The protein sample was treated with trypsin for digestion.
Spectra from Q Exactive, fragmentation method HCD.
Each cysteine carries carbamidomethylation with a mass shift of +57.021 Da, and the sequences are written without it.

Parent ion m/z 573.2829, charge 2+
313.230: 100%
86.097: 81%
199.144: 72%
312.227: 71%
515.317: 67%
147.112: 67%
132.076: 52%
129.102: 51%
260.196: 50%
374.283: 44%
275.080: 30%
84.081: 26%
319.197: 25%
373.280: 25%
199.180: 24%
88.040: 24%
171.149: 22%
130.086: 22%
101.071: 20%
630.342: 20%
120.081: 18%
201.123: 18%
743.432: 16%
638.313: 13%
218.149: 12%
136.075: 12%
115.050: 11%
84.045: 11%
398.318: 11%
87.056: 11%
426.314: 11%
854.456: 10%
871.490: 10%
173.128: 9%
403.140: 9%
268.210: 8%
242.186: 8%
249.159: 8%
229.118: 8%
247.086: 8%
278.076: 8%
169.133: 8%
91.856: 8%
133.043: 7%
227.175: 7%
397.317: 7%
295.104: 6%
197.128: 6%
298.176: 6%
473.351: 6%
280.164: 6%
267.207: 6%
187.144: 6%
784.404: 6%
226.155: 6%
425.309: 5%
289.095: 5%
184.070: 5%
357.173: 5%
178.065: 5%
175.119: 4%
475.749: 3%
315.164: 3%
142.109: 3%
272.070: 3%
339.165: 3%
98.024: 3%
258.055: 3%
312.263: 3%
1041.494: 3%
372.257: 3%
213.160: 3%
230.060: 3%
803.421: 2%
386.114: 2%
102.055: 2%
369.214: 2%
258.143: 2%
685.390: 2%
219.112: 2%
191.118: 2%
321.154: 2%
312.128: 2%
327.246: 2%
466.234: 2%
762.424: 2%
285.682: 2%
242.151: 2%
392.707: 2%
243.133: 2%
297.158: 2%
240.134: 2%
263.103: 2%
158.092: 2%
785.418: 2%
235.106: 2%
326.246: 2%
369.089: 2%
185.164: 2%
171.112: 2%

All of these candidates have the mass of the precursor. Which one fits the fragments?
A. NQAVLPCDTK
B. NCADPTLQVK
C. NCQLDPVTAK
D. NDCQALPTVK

NCQLDPVTAK, labeled C.

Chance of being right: 99%
What each peak is: y(1) at 147.11, y(2) at 218.15, y(3) at 319.20, y(5) at 515.32, y(6) at 630.34, y(7) at 743.43, y(8) at 871.49, b(2) at 275.08, b(3) at 403.14, y(1)-H2O at 129.10, y(1)-NH3 at 130.09, y(2)-NH3 at 201.12, y(5)-H2O^2 at 249.16, y(8)-NH3 at 854.46, b(2)-NH3 at 258.06, b(3)-NH3 at 386.11, a(1) at 87.06, a(2) at 247.09, int PVT-H2O at 280.16, int PVT at 298.18, int PVTA at 369.21, immonium Q-NH3 at 84.05, immonium K-NH3 at 84.08, immonium L/I at 86.10, immonium D at 88.04, immonium Q at 101.07, immonium C(cam) at 133.04